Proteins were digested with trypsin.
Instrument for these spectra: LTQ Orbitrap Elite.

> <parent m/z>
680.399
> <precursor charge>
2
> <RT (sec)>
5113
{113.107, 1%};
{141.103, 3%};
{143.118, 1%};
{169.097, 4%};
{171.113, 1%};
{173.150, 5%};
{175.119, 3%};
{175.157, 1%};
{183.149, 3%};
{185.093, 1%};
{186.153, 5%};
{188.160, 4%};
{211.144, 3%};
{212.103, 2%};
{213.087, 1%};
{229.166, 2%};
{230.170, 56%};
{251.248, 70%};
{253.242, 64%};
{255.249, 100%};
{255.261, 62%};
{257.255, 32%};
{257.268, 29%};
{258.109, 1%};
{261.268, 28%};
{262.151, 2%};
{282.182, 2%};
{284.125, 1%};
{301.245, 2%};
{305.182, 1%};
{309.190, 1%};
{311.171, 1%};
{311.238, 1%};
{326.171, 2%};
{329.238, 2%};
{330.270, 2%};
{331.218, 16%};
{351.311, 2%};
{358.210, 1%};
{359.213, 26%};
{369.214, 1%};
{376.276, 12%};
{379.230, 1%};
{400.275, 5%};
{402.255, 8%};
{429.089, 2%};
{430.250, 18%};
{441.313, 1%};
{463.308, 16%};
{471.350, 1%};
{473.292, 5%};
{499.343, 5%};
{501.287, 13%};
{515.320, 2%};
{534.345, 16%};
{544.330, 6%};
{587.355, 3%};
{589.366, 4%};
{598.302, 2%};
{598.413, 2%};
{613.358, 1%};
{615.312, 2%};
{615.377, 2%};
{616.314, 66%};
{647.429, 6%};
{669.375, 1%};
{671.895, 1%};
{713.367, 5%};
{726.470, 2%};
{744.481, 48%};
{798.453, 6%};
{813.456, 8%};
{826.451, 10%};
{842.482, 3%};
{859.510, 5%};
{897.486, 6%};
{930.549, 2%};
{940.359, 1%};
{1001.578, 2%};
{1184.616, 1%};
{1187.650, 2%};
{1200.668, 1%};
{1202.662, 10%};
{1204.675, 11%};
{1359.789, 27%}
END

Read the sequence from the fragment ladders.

Precursor at m/z 680.399 and 2+, hence neutral mass 1358.783 Da.

For the y series, read from the C-terminus and start from water plus a proton (19.018):
y1 376.276: +357.258 = K(+229.16)
y2 463.308: +87.032 = S
y3 534.345: +71.037 = A
y4 647.429: +113.084 = L/I
y5 744.481: +97.052 = P
y6 859.510: +115.029 = D
y7 930.549: +71.039 = A
y8 1001.578: +71.029 = A
From the final y ion to the full peptide (MH+): 358.21 = E with the terminal +229.16

The b ladder begins at 1.007 (a proton) and is read from the N-terminus:
b1 359.213: +358.206 = E with the terminal +229.16
b2 430.250: +71.037 = A
b3 501.287: +71.037 = A
b4 616.314: +115.027 = D
b5 713.367: +97.053 = P
b6 826.451: +113.084 = L/I
b7 897.486: +71.035 = A
From the final b ion to the whole peptide (MH+ minus water): 444.29 = a gap (could be K(+229.16) + S, in either order)

(tmt)-EAADPLASK(tmt) is the matched peptide, and its calculated mass is 1358.781 Da. Note that the steps do not separate L from I.

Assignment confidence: very strong
Fragment annotation: 230.170 cleaved tag, 258.109 internal-AAD, 282.182 internal-PLA, 284.125 internal-ADP, 326.171 internal-DPL, 331.218 a1, 359.213 b1, 369.214 internal-PLAS, 376.276 y1, 402.255 a2, 430.250 b2, 463.308 y2, 473.292 a3, 501.287 b3, 534.345 y3, 598.302 b4-H2O, 616.314 b4, 647.429 y4, 713.367 b5, 726.470 y5-H2O, 744.481 y5, 798.453 a6, 826.451 b6, 842.482 y6-NH3, 859.510 y6, 897.486 b7, 930.549 y7, 1001.578 y8, 1359.789 parent